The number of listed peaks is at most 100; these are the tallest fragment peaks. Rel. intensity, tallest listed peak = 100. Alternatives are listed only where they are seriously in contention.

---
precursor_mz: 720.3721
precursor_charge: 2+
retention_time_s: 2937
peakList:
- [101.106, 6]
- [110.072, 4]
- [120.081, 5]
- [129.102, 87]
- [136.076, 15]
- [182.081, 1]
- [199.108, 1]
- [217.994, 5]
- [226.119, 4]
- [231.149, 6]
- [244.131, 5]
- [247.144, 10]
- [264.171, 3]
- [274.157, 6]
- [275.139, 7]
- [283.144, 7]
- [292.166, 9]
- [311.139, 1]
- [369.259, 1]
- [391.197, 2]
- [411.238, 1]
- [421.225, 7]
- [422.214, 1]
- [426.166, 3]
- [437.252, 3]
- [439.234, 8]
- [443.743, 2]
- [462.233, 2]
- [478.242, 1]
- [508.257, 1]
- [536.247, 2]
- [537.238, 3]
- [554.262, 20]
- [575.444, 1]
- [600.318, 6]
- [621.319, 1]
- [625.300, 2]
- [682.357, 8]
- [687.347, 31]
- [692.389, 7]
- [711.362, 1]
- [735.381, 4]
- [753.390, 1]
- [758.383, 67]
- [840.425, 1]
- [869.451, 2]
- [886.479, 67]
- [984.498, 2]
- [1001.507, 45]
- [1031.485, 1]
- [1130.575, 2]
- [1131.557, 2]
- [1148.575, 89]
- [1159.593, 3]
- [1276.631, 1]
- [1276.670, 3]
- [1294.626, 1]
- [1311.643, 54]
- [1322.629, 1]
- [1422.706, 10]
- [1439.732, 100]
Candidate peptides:
  KYFDKASYRVY 99%
Chemical formula: C69H98N16O18
Mass error: +3.6 ppm
Intensity explained: 80%
Backbone bonds with an ion: 10 of 10
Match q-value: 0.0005
Protein: Transketolase (TKT, P29401)
Location: 140-150
Organism: Homo sapiens
Neutral mass: 1438.730 Da
Order not shown by the fragments: none
Labelled peaks:
* 182.081 = y1
* 437.252 = y3
* 600.318 = y4
* 687.347 = y5
* 758.383 = y6
* 886.479 = y7
* 443.743 = y7 2+
* 1001.507 = y8
* 1148.575 = y9
* 1311.643 = y10
* 292.166 = b2
* 439.234 = b3
* 554.262 = b4
* 682.357 = b5
* 753.390 = b6
* 840.425 = b7
* 1159.593 = b9
* 869.451 = y7-NH3
* 1131.557 = y9-NH3
* 274.157 = b2-H2O
* 275.139 = b2-NH3
* 421.225 = b3-H2O
* 536.247 = b4-H2O
* 537.238 = b4-NH3
* 735.381 = b6-H2O
* 621.319 = b10-NH3 2+
* 101.106 = a1
* 264.171 = a2
* 411.238 = a3
* 711.362 = prec-H2O 2+
* 1439.732 = prec
* 244.131 = int(DK)
* 283.144 = int(YF-CO)
* 311.139 = int(YF)
* 391.197 = int(FDK)
* 426.166 = int(YFD)
* 462.233 = int(FDKA)
* 478.242 = int(ASYR)
* 120.081 = immonium F
* 136.076 = immonium Y

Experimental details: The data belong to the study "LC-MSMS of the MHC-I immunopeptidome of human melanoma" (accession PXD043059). The sample was prepared from Homo sapiens. The sample: extract: MHC class I immunoprecipitated peptides. The analysis was done without digesting the sample with a protease. The instrument was orbitrap.